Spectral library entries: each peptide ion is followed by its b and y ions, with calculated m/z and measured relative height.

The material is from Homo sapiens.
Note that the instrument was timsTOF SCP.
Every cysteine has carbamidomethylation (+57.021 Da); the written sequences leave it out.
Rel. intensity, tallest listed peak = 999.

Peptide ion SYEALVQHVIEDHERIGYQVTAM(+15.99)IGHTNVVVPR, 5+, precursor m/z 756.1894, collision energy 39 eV
929.486|966 "y17++"
928.452|755 "b8"
784.468|644 "y7"
705.880|500 "y13++"
683.420|100 "y6"
619.837|999 "y11++"
564.266|533 "b5"
470.309|621 "y4"
464.730|877 "b8++"
380.145|877 "b3"
371.240|455 "y3"
272.172|644 "y2"

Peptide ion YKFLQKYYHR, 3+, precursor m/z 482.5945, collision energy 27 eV
1007.542|144 "y7"
894.458|251 "y6"
766.399|120 "y5"
680.377|161 "b5"
641.856|945 "y9++"
638.305|323 "y4"
636.332|275 "b9++"
577.809|467 "y8++"
552.318|347 "b4"
504.275|431 "y7++"
486.271|66 "b7++"
475.241|712 "y3"
439.234|670 "b3"
383.703|999 "y5++"
312.178|407 "y2"
292.166|257 "b2"

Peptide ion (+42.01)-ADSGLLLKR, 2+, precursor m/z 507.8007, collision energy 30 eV
901.547|52 "y8"
786.520|342 "y7"
699.488|999 "y6"
642.466|419 "y5"
529.382|533 "y4"
486.219|145 "b5"
416.298|378 "y3"
373.135|564 "b4"
303.214|342 "y2"
229.082|228 "b2"

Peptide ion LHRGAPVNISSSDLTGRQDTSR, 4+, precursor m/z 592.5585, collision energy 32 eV
845.474|128 "b8"
819.407|366 "y7"
818.898|314 "y15++"
803.421|338 "b16++"
762.385|400 "y6"
761.876|228 "y14++"
731.431|323 "b7"
705.334|999 "y13++"
661.818|281 "y12++"
618.302|271 "y11++"
606.284|162 "y5"
574.786|209 "y10++"
535.310|780 "b5"
523.299|361 "b10++"
517.273|342 "y9++"
479.783|342 "b9++"
478.226|124 "y4"
464.273|128 "b4"
460.731|247 "y8++"
423.241|528 "b8++"
407.251|219 "b3"
366.219|361 "b7++"
363.199|200 "y3"
316.685|309 "b6++"
268.159|371 "b5++"

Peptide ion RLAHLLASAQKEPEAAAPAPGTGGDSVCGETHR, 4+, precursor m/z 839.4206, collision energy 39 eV
1083.479|234 "y22++"
933.563|576 "b9"
879.487|207 "b17++"
843.968|180 "b16++"
808.449|558 "b15++"
799.355|90 "y16++"
759.320|468 "y6"
715.310|423 "y14++"
704.457|468 "b6"
659.883|495 "b12++"
599.290|198 "y5"
595.362|360 "b11++"
559.238|585 "y10++"
478.288|999 "b4"